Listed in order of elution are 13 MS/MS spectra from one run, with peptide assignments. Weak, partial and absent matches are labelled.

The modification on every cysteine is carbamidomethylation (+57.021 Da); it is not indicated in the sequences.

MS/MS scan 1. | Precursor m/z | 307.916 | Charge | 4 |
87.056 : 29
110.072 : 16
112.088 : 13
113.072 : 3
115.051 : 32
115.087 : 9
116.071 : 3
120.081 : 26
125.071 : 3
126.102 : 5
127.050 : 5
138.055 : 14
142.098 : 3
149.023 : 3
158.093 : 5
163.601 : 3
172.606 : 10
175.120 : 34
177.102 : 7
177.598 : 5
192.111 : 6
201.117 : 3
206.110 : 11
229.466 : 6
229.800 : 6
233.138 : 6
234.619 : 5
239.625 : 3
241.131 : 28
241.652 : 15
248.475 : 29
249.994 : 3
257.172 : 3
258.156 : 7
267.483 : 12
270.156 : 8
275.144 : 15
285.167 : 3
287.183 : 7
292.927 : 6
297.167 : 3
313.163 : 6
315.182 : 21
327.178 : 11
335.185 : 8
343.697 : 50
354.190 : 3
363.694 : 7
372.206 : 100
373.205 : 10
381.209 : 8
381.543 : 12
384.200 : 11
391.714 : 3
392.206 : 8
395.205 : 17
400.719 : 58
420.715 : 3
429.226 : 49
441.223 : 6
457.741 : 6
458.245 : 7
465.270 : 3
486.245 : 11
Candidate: SR[Methyl]GGGGGGFHR[Methyl]R
Probability correct: 85%
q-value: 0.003
Annotation: 87.056 internal GG-CO | 110.072 Imm-H | 112.088 Imm-R-NH3 | 115.051 internal GG | 120.081 Imm-F | 158.093 b3^2+ | 175.120 y1 | 177.598 b4-H2O^2+ | 206.110 b5-H2O^2+ | 229.466 y5^3+ | 233.138 y3-NH3^2+ | 234.619 b6-H2O^2+ | 241.131 b2-NH3 | 241.652 y3^2+ | 248.475 y6^3+ | 258.156 b2 | 267.483 y7^3+ | 285.167 internal R[Methyl]GG | 287.183 a3 | 297.167 b3-H2O | 315.182 b3 | 335.185 y5-NH3^2+ | 343.697 y5^2+ | 354.190 b4-H2O | 363.694 y6-NH3^2+ | 372.206 b4 | 381.209 y11^3+ | 392.206 y7-NH3^2+ | 400.719 y7^2+ | 420.715 y8-NH3^2+ | 429.226 b5 | 457.741 y9^2+ | 458.245 y9^2+ isotope | 465.270 y3-NH3 | 486.245 b6

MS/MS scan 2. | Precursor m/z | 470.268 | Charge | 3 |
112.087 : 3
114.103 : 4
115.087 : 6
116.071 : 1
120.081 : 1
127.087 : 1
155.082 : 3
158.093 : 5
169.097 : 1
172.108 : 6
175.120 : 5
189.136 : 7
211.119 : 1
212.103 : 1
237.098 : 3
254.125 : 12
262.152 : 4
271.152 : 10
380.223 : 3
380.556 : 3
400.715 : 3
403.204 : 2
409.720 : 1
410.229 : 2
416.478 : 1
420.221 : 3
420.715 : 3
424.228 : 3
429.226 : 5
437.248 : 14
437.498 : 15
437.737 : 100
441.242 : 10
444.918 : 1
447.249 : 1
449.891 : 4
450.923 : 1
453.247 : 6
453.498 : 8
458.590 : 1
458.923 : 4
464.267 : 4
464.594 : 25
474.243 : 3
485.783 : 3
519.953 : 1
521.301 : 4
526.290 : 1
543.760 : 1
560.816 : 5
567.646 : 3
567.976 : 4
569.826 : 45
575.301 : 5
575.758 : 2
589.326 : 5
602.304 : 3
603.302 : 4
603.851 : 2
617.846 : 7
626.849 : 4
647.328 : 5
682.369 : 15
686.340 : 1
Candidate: NRPAIAR[Dimethyl]GAAGGGGR
Probability correct: 85%
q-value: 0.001
Annotation: 112.087 Imm-R-NH3 | 158.093 y1-NH3 | 175.120 y1 | 211.119 b4-H2O^2+ | 254.125 b2-NH3 | 271.152 b2 | 380.223 y13^3+ | 380.556 y13^3+ isotope | 403.204 y5 | 464.267 p-H2O^3+ | 464.594 p-NH3^3+ | 474.243 y6 | 485.783 y11^2+ | 521.301 y12^2+ | 560.816 b12^2+ | 569.826 y13^2+ | 589.326 b13^2+ | 602.304 y8 | 617.846 b14^2+

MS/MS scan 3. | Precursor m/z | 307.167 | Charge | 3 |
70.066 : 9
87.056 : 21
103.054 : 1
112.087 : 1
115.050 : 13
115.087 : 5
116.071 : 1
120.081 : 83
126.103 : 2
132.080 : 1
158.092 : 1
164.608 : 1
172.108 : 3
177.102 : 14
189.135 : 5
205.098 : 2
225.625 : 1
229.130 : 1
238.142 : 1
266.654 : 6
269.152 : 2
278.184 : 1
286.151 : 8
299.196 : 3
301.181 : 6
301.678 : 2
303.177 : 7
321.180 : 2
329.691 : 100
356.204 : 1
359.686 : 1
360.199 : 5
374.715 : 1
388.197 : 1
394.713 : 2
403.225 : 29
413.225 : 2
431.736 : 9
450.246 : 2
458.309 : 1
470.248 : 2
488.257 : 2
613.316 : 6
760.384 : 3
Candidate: R[Dimethyl]GGGGGAGFR
Probability correct: 25%
Annotation: 112.087 Imm-R-NH3 | 120.081 Imm-F | 158.092 y1-NH3 | 225.625 y4^2+ | 356.204 b4 | 413.225 b5 | 450.246 y4 | 470.248 b6

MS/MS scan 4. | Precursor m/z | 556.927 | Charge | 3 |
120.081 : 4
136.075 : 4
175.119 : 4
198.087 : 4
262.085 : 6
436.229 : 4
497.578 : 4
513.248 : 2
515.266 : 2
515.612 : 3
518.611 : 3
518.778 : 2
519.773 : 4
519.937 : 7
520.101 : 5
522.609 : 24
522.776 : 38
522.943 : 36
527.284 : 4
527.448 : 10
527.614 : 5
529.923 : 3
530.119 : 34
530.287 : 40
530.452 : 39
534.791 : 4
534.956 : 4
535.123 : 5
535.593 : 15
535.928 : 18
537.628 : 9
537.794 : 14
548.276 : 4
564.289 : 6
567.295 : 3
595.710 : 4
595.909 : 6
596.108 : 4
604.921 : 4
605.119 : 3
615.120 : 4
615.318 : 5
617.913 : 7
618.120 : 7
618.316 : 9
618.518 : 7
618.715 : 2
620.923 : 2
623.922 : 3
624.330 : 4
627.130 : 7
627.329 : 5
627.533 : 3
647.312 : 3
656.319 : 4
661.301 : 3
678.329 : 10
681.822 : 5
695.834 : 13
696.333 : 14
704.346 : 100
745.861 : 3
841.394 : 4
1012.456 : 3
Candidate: GGM[Oxidation]PNR[Dimethyl]GNYNQNFR
Probability correct: 85%
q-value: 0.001
Annotation: 120.081 Imm-F | 136.075 Imm-Y | 175.119 y1 | 198.087 b3-CH4SO | 262.085 b3 | 436.229 y3 | 535.593 p-CH4SO^3+ | 535.928 p-CH4SO^3+ isotope | 564.289 y4 | 567.295 internal PNR[Dimethyl]GN | 647.312 y10-NH3^2+ | 661.301 y5-NH3 | 678.329 y5 | 695.834 y11-NH3^2+ | 696.333 y11-NH3^2+ isotope | 704.346 y11^2+ | 841.394 y6 | 1012.456 y8

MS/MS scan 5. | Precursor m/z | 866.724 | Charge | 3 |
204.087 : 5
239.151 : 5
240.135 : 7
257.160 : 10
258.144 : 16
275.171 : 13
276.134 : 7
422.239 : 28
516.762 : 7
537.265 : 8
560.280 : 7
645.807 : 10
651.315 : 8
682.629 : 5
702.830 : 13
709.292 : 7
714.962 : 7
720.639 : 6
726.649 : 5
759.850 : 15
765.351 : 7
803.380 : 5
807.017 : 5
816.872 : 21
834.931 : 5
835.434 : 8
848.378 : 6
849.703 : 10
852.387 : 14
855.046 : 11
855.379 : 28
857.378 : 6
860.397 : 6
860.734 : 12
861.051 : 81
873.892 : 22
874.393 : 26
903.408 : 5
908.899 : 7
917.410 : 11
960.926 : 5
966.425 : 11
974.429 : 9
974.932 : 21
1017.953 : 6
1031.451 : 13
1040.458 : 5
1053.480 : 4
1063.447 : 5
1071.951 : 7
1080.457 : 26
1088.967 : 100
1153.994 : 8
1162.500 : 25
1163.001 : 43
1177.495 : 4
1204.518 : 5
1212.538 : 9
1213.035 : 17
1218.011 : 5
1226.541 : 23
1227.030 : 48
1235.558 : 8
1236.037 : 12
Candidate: GR[Methyl]GWGR[Methyl]GNYSGNNNNNSNNDFQK
Probability correct: 80%
Annotation: 257.160 y2-H2O | 258.144 y2-NH3 | 275.171 y2 | 276.134 internal FQ | 422.239 y3 | 516.762 b9^2+ | 537.265 y4 | 560.280 b10^2+ | 645.807 b12^2+ | 651.315 y5 | 702.830 b13^2+ | 759.850 b14^2+ | 765.351 y6 | 816.872 b15^2+ | 852.387 y7 | 861.051 p-NH3^3+ | 873.892 b16^2+ | 874.393 b16^2+ isotope | 908.899 b17-NH3^2+ | 917.410 b17^2+ | 966.425 y8 | 974.429 b18^2+ | 974.932 b18^2+ isotope | 1031.451 b19^2+ | 1063.447 y9-NH3 | 1088.967 b20^2+ | 1153.994 b21-NH3^2+ | 1162.500 b21^2+ | 1163.001 b21^2+ isotope | 1177.495 y10-NH3 | 1218.011 b22-NH3^2+ | 1226.541 b22^2+

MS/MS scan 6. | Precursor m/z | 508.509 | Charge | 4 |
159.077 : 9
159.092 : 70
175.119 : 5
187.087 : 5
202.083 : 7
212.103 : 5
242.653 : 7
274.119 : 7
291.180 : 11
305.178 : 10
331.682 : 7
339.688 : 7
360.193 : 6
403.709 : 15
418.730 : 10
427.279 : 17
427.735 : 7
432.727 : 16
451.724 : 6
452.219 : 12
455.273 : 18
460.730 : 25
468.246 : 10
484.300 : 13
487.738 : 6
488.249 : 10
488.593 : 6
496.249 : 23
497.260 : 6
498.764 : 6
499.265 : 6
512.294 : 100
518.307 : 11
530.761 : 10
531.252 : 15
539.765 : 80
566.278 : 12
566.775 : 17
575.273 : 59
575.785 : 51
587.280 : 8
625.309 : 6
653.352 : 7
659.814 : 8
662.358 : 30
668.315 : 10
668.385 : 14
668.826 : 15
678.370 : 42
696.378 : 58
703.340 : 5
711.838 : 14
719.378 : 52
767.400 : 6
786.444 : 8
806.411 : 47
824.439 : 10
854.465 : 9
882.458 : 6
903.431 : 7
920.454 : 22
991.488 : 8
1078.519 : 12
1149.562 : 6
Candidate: GR[Methyl]GGLGPSWASANSGSGGSR[Methyl]GK
Probability correct: 80%
Annotation: 159.077 internal AS | 159.092 Imm-W | 202.083 internal NS | 274.119 internal SW | 305.178 b7^2+ | 331.682 y7^2+ | 339.688 b8-H2O^2+ | 360.193 y8^2+ | 403.709 y9^2+ | 427.279 a5 | 432.727 b9-H2O^2+ | 451.724 y10-H2O^2+ | 452.219 y10-NH3^2+ | 455.273 b5 | 460.730 y10^2+ | 468.246 b10-H2O^2+ | 484.300 a6 | 487.738 y11-NH3^2+ | 496.249 y11^2+ | 512.294 b6 | 518.307 y5 | 530.761 y12-H2O^2+ | 531.252 y12-NH3^2+ | 539.765 y12^2+ | 566.278 y13-H2O^2+ | 566.775 y13-NH3^2+ | 659.814 y14-NH3^2+ | 662.358 y7 | 668.385 a8 | 678.370 b8-H2O | 696.378 b8 | 711.838 y15^2+ | 719.378 y8 | 806.411 y9 | 854.465 a9 | 882.458 b9 | 903.431 y10-NH3 | 920.454 y10 | 991.488 y11 | 1078.519 y12 | 1149.562 y13

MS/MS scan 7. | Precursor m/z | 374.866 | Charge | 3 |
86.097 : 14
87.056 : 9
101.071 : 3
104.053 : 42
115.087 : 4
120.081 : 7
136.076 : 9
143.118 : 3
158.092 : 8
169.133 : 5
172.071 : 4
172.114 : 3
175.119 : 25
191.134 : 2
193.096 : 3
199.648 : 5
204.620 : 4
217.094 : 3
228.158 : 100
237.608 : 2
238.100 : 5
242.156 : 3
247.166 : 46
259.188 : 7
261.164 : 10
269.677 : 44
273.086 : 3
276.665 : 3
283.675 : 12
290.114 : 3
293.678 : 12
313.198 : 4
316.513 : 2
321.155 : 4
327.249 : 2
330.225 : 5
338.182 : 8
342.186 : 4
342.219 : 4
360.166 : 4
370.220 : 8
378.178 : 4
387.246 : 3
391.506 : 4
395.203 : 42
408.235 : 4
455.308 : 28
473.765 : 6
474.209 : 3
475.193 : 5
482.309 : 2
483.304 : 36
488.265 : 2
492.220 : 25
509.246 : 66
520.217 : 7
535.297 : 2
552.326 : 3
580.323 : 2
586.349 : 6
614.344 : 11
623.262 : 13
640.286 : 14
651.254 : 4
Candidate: GAR[Dimethyl]GLMNGYR
Probability correct: 85%
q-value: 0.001
Annotation: 86.097 Imm-L/I | 87.056 Imm-N | 101.071 a2 | 104.053 Imm-M | 136.076 Imm-Y | 158.092 y1-NH3 | 172.071 internal NG | 175.119 y1 | 242.156 b5^2+ | 313.198 b3 | 321.155 y2-NH3 | 338.182 y2 | 370.220 b4 | 378.178 y3-NH3 | 395.203 y3 | 455.308 a5 | 483.304 b5 | 492.220 y4-NH3 | 509.246 y4 | 586.349 a6 | 614.344 b6 | 623.262 y5-NH3 | 640.286 y5

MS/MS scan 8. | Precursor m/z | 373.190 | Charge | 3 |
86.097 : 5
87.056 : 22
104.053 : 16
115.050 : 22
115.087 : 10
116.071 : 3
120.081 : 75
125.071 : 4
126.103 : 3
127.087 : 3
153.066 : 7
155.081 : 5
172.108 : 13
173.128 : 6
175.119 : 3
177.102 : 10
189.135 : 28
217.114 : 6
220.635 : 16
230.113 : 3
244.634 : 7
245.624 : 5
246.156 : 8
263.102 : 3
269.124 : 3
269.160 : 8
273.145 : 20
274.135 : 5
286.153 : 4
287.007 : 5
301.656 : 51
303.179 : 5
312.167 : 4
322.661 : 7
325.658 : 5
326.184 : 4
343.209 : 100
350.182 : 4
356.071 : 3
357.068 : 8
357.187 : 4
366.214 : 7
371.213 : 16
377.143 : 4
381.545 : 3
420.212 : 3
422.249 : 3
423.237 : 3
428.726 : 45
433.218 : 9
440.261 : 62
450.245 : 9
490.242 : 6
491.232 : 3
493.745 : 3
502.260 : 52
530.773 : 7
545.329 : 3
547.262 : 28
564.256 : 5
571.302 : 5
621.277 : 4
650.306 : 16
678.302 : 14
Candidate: GGFDR[Methyl]MPPGR[Methyl]
Probability correct: 90%
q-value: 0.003
Annotation: 87.056 a2 | 104.053 Imm-M | 115.050 b2 | 120.081 Imm-F | 127.087 internal PG-CO | 155.081 internal PG | 172.108 y3^2+ | 189.135 y1 | 220.635 y4^2+ | 246.156 y2 | 263.102 internal FD | 274.135 b5^2+ | 286.153 y5^2+ | 326.184 y3-NH3 | 343.209 y3 | 371.213 y6^2+ | 377.143 b4 | 420.212 y7-NH3^2+ | 422.249 y4-H2O | 423.237 y4-NH3 | 428.726 y7^2+ | 433.218 internal FDR[Methyl] | 440.261 y4 | 490.242 internal GFDR[Methyl] | 493.745 y8-NH3^2+ | 502.260 y8^2+ | 530.773 y9^2+ | 547.262 b5 | 564.256 internal FDR[Methyl]M | 571.302 y5 | 650.306 a6 | 678.302 b6

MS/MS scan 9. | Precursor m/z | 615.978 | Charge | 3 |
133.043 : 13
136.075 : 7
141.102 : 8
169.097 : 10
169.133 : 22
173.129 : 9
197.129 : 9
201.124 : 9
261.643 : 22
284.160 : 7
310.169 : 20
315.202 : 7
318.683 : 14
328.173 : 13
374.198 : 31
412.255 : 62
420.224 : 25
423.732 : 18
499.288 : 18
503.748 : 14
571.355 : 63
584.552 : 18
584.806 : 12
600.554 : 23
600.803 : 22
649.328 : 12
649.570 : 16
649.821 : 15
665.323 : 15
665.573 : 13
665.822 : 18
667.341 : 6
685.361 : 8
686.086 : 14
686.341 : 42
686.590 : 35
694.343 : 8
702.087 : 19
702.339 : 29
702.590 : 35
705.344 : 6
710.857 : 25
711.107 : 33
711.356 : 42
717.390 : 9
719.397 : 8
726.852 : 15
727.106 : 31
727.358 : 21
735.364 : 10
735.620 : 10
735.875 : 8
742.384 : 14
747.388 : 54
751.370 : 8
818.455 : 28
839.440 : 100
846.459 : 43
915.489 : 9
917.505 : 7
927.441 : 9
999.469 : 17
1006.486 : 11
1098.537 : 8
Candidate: GGGRPPPQVCPGWSPPAK selected as M+1
Probability correct: 99%
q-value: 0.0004
Annotation: 133.043 Imm-C(cam) | 141.102 internal PA-CO | 169.097 internal PA | 201.124 y2-NH3 | 261.643 b6^2+ | 310.169 b7^2+ | 315.202 y3 | 328.173 b4 | 374.198 b8^2+ | 412.255 y4 | 420.224 y8^2+ | 423.732 b9^2+ | 499.288 y5 | 503.748 b10^2+ | 685.361 y6 | 702.339 y13-NH3^2+ | 710.857 y13^2+ | 711.356 y13^2+ isotope | 719.397 a8 | 742.384 y7 | 747.388 b8 | 839.440 y8 | 846.459 b9 | 999.469 y9 | 1006.486 b10 | 1098.537 y10

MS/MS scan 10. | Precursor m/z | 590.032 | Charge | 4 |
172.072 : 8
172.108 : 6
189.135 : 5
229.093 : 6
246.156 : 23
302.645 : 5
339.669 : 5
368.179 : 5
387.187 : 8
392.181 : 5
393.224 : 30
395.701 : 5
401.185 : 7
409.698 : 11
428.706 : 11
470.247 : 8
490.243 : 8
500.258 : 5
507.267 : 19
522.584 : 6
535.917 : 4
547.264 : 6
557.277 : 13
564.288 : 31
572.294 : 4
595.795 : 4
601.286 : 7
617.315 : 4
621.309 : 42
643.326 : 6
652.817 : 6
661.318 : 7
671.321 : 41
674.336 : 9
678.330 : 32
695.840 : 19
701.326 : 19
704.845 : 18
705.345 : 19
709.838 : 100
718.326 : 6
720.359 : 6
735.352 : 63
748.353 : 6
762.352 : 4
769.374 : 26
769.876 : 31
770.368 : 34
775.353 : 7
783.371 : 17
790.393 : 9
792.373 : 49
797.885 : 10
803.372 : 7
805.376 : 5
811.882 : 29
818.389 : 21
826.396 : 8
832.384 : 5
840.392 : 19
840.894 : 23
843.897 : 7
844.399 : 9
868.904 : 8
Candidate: none found

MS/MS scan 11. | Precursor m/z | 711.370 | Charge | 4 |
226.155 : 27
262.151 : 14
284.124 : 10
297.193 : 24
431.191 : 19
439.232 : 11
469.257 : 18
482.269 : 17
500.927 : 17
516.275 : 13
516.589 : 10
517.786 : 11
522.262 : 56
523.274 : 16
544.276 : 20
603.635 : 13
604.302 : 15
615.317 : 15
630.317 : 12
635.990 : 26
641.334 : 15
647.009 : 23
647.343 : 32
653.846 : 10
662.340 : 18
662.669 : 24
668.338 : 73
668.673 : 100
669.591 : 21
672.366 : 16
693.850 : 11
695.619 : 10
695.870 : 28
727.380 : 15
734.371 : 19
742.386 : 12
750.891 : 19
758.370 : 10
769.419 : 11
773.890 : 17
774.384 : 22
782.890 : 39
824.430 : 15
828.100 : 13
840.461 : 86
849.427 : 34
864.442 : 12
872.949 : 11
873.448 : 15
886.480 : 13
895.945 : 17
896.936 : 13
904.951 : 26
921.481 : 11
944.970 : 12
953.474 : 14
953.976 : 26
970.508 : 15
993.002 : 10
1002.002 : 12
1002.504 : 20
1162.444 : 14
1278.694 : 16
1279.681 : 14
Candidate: APKPEGFLPPPFPPPGGDR[Dimethyl]GRGGPGGM[Oxidation]R
Probability correct: 15%
Could also be: APKPEGFLPPPFPPPGGDRGR[Dimethyl]GGPGGM[Oxidation]R 15%
The fragments leave the site open.
Annotation (top candidate): 226.155 internal PK | 262.151 b5^2+ | 284.124 internal PEG | 297.193 b3 | 431.191 internal PEGF | 439.232 internal PPPF | 469.257 b9^2+ | 517.786 b10^2+ | 522.262 y16^3+ | 544.276 internal PEGFL | 603.635 y18^3+ | 635.990 y19^3+ | 668.338 y20^3+ | 668.673 y20^3+ isotope | 727.380 b7 | 734.371 y15^2+ | 750.891 y16-CH4SO^2+ | 773.890 y16-H2O^2+ | 774.384 y16-NH3^2+ | 782.890 y16^2+ | 840.461 b8 | 849.427 y25^3+ | 872.949 y18-CH4SO^2+ | 873.448 y18-CH4SO^2+ isotope | 895.945 y18-H2O^2+ | 904.951 y18^2+ | 921.481 y19-CH4SO^2+ | 944.970 y19-NH3^2+ | 953.474 y19^2+ | 953.976 y19^2+ isotope | 993.002 y20-H2O^2+ | 1002.002 y20^2+ | 1002.504 y20^2+ isotope | 1278.694 b12

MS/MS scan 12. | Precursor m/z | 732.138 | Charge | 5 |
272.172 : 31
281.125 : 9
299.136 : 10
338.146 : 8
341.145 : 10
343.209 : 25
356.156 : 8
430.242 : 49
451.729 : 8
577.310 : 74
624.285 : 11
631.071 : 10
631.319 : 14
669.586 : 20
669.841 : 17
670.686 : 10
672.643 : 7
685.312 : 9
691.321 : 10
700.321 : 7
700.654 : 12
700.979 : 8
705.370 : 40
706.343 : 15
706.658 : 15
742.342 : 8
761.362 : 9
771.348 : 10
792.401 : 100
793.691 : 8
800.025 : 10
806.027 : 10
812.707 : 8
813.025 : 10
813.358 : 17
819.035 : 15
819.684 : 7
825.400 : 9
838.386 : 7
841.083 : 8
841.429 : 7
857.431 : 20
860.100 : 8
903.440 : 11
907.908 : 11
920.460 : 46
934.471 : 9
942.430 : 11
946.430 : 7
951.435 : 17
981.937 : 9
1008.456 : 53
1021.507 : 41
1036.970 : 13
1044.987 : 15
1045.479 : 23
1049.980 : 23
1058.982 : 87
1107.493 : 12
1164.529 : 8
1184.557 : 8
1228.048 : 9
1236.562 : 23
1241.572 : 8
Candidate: GP[Oxidation]ANGFRGGYDGYRPSFSNTPNSGYTQSQFSAPR
Probability correct: 35%
Annotation: 272.172 y2 | 299.136 internal P[Oxidation]AN | 338.146 b4-H2O | 343.209 y3 | 356.156 b4 | 430.242 y4 | 451.729 y8-H2O^2+ | 577.310 y5 | 705.370 y6 | 706.658 b20^3+ | 761.362 y14-H2O^2+ | 792.401 y7 | 806.027 b23^3+ | 813.358 b9-NH3 | 903.440 y8-NH3 | 920.460 y8 | 1021.507 y9 | 1228.048 b24-H2O^2+

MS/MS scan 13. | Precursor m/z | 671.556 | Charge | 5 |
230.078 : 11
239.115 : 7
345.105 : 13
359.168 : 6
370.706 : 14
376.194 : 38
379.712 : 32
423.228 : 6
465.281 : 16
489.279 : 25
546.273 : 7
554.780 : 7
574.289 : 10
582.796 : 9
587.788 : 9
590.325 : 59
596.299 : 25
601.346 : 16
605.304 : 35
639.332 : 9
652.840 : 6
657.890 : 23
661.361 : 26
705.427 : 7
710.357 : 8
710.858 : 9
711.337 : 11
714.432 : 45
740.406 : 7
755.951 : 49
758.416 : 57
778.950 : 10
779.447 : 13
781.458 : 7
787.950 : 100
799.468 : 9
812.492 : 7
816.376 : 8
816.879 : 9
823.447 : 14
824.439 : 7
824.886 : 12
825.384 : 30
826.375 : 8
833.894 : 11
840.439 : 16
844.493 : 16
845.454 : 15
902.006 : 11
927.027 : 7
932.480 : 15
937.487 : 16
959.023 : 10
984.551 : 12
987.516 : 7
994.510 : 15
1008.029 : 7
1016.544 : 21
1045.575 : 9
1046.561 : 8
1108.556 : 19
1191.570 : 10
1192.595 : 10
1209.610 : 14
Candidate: IITHPNFNGNTLDNDIM[Oxidation]LIK[Dimethyl]LSSPATLNSR
Probability correct: 90%
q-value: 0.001
Annotation: 230.078 internal DN | 239.115 internal TH | 345.105 internal DND | 359.168 y3-NH3 | 370.706 y7-H2O^2+ | 376.194 y3 | 379.712 y7^2+ | 423.228 y8^2+ | 465.281 b4 | 489.279 y4 | 546.273 b10-NH3^2+ | 554.780 b10^2+ | 590.325 y5 | 596.299 b11-H2O^2+ | 601.346 y11^2+ | 605.304 b11^2+ | 652.840 b12-H2O^2+ | 657.890 y12^2+ | 661.361 y6 | 705.427 y13-H2O^2+ | 710.357 b13-H2O^2+ | 710.858 b13-H2O^2+ isotope | 714.432 y13^2+ | 740.406 y7-H2O | 755.951 y14-CH4SO^2+ | 758.416 y7 | 778.950 y14-H2O^2+ | 779.447 y14-H2O^2+ isotope | 787.950 y14^2+ | 812.492 y15-CH4SO^2+ | 823.447 b7 | 824.886 b15-H2O^2+ | 825.384 b15-NH3^2+ | 833.894 b15^2+ | 844.493 y15^2+ | 845.454 y8 | 902.006 y16^2+ | 927.027 y17-CH4SO^2+ | 932.480 y9 | 937.487 b8 | 959.023 y17^2+ | 994.510 b9 | 1008.029 y18-NH3^2+ | 1016.544 y18^2+ | 1108.556 b10 | 1209.610 b11

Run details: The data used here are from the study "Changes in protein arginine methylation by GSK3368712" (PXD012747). The sample was prepared from Homo sapiens. The study asks how inhibiting Type I protein arginine methyltransferases with GSK3368712 changes arginine methylation in cancer cell lines. Cells were treated with DMSO, GSK3368712, the PRMT5 inhibitor GSK3203591 or both for 4 days. Methylated peptides were enriched with antibodies against monomethyl, asymmetric dimethyl and symmetric dimethyl arginine. Proteins were digested with trypsin. The spectra were recorded with HCD fragmentation.